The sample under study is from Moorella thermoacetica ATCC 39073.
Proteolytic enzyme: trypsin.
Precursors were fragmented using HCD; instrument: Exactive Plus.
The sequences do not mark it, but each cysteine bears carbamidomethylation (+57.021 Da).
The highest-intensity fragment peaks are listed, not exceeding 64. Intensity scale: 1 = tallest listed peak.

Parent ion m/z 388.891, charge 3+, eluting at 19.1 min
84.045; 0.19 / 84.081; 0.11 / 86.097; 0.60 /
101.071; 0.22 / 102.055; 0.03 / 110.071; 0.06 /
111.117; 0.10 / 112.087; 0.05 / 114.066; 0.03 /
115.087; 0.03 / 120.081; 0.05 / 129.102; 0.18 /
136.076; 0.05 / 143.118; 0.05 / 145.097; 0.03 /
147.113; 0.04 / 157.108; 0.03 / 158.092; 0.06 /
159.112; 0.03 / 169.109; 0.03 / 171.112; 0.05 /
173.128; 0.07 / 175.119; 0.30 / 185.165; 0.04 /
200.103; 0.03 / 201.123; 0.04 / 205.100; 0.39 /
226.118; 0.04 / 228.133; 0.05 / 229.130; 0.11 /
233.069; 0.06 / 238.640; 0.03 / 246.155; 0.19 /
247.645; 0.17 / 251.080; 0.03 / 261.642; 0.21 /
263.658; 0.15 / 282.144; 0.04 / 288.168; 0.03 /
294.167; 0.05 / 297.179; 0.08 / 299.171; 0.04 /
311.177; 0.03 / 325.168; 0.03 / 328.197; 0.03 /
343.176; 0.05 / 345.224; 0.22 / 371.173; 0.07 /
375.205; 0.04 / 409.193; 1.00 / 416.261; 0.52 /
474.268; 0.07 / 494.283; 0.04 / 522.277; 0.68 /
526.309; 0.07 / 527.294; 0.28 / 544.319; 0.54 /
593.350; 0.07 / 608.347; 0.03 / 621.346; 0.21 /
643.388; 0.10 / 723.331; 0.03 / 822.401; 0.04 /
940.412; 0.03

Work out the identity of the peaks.
- b3, 409.193
- b4, 522.277
- immonium L/I, 86.097
- y5, 544.319
- y4, 416.261
- b3++, 205.100
- y1, 175.119
- y5-NH3, 527.294
- y3, 345.224
- immonium Q, 101.071
- b4++, 261.642
- b5, 621.346
- immonium Q-NH3, 84.045
- y2, 246.155
- y2-NH3, 229.130
- y6, 643.388
- a5, 593.350
- y1-NH3, 158.092
- immonium H, 110.071
- VQ internal, 228.133
- immonium R-NH3, 112.087
- b2, 294.167
- AV internal, 171.112
- AV-CO internal, 143.118
- b6++, 375.205
- a4, 494.283
- VQA internal, 299.171
- y1-H2O, 157.108
- b5++, 311.177
- y3-NH3, 328.197
- QA internal, 200.103

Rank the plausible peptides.
RHDIVQAVAR
Posterior probability: 99%

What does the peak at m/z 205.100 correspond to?
The m/z 205.100 peak is b3++, meaning the first 3 residues (RHD), charge 2+.

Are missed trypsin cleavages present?
Yes, 1; the enzyme did not cut after R1.